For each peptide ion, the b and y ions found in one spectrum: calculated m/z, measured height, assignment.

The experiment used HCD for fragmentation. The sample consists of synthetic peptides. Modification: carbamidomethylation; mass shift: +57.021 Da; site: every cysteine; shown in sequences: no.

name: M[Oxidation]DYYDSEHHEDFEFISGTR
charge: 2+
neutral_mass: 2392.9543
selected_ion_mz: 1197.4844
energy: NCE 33
mz: [175.119,263.070,333.188,420.220,426.133,680.373,737.839,956.484,984.922,1066.453,1071.510,1200.553,1337.612,1474.671]
height: [0.29,0.31,0.15,0.36,0.21,0.23,0.30,0.69,0.28,0.55,0.49,0.61,1.00,0.44]
assignment: ["y1+","b2+","y3+","y4+","b3+","y6+","y12++","y8+","y16++","y17++","y9+","y10+","y11+","y12+"]

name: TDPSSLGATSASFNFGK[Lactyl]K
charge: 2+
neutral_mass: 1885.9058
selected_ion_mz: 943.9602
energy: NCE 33
mz: [147.113,217.082,314.135,347.229,401.167,404.250,488.199,551.319,601.283,658.304,665.362,729.341,812.430,830.389,835.923,899.462,970.499,988.458,1057.531,1158.579,1229.616,1286.638,1399.722,1486.754,1573.786,1670.838]
height: [0.11,0.11,0.04,0.15,0.02,0.31,0.09,0.29,0.15,0.06,0.32,0.08,0.16,0.02,0.11,0.38,0.29,0.02,0.49,0.56,0.30,1.00,0.21,0.16,0.07,0.04]
assignment: ["y1+","b2+","b3+","y2+","b4+","y3+","b5+","y4+","b6+","b7+","y5+","b8+","y6+","b9+","y16++","y7+","y8+","b11+","y9+","y10+","y11+","y12+","y13+","y14+","y15+","y16+"]

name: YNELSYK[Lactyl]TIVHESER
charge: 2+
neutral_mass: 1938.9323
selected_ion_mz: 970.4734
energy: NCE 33
mz: [175.119,278.114,304.162,391.194,407.156,485.751,520.236,520.240,585.809,607.272,657.295,667.341,710.857,710.859,756.363,767.399,770.336,831.920,869.448,888.942,970.495,1170.611,1333.675,1420.707,1420.711,1533.791,1662.833]
height: [0.11,0.35,0.02,0.12,0.37,0.01,0.15,0.15,0.03,0.03,0.34,0.05,0.03,0.03,0.25,0.03,0.02,0.02,0.18,0.02,1.00,0.34,0.26,0.48,0.48,0.10,0.03]
assignment: ["y1+","b2+","y2+","y3+","b3+","y8++","y4+","b4+","y9++","b5+","y5+","y10++","y11++","b11++","y6+","y12++","b6+","y13++","y7+","y14++","y8+","y9+","y10+","y11+","b11+","y12+","y13+"]

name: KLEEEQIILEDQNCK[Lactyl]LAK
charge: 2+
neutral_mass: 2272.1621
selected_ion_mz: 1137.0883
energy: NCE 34
mz: [147.113,218.150,242.186,331.234,371.229,500.271,531.350,629.314,757.373,870.457,983.541,1096.625,1225.667,1340.694,1582.796]
height: [0.17,0.35,0.07,0.23,0.26,0.29,0.38,0.20,0.56,1.00,0.69,0.25,0.20,0.19,0.12]
assignment: ["y1+","y2+","b2+","y3+","b3+","b4+","y4+","b5+","b6+","b7+","b8+","b9+","b10+","b11+","b13+"]

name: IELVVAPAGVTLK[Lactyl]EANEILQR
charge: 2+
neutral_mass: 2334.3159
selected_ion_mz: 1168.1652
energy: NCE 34
mz: [175.119,243.134,303.178,356.218,416.262,455.286,529.346,554.355,625.392,658.388,772.431,843.468,855.973,972.511,1172.627,1285.711,1386.759,1485.827,1542.849,1613.886,1710.938,1781.976,1881.044]
height: [0.13,0.77,0.06,0.55,0.09,0.21,0.12,0.03,0.02,0.04,0.06,0.17,0.03,0.19,0.22,0.12,0.32,0.06,0.16,0.08,1.00,0.29,0.11]
assignment: ["y1+","b2+","y2+","b3+","y3+","b4+","y4+","b5+","b6+","y5+","y6+","y7+","y15++","y8+","y9+","y10+","y11+","y12+","y13+","y14+","y15+","y16+","y17+"]

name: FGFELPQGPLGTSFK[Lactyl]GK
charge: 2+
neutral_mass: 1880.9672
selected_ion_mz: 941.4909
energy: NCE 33
mz: [147.113,204.134,205.097,352.166,404.250,481.208,551.319,594.292,596.322,638.351,644.848,701.390,739.398,796.420,868.438,1006.557,1063.578,1086.562,1191.637,1244.631,1288.690,1401.774]
height: [0.07,0.06,0.18,0.17,0.15,0.23,0.06,0.04,0.02,0.08,0.20,0.04,0.06,0.21,0.02,0.21,0.46,0.03,0.05,0.04,1.00,0.06]
assignment: ["y1+","y2+","b2+","b3+","y3+","b4+","y4+","b5+","y11++","y5+","y12++","y13++","y6+","y7+","b16++","y9+","y10+","b10+","y11+","b12+","y12+","y13+"]

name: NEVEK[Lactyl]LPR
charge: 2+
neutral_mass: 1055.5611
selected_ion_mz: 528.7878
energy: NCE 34
mz: [175.119,244.093,272.172,343.161,357.711,385.256,407.245,472.204,585.372,672.320,714.414,813.483,942.525]
height: [0.38,0.44,0.37,0.15,0.02,0.20,0.02,0.02,0.38,0.01,0.93,1.00,0.04]
assignment: ["y1+","b2+","y2+","b3+","y5++","y3+","y6++","b4+","y4+","b5+","y5+","y6+","y7+"]

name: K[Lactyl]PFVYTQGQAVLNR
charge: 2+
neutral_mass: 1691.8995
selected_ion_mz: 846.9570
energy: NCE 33
mz: [175.119,289.162,298.176,402.246,445.245,501.314,544.313,572.352,700.410,707.376,746.899,757.432,885.490,986.538,1149.601,1192.600,1248.670,1395.738,1492.791]
height: [0.18,0.05,0.21,0.12,0.69,0.05,0.20,0.08,0.03,0.05,0.06,0.27,0.28,0.56,1.00,0.02,0.44,0.35,0.22]
assignment: ["y1+","y2+","b2+","y3+","b3+","y4+","b4+","y5+","y6+","b5+","y13++","y7+","y8+","y9+","y10+","b10+","y11+","y12+","y13+"]

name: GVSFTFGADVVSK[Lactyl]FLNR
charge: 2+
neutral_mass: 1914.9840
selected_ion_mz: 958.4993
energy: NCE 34
mz: [157.097,175.119,244.129,289.162,402.246,492.245,549.314,749.430,836.462,935.531,1034.599,1149.626,1220.663,1277.685,1424.753,1525.801]
height: [0.17,0.38,0.15,0.13,0.06,0.07,0.20,0.14,0.46,0.41,0.38,0.54,0.31,1.00,0.57,0.32]
assignment: ["b2+","y1+","b3+","y2+","y3+","b5+","y4+","y5+","y6+","y7+","y8+","y9+","y10+","y11+","y12+","y13+"]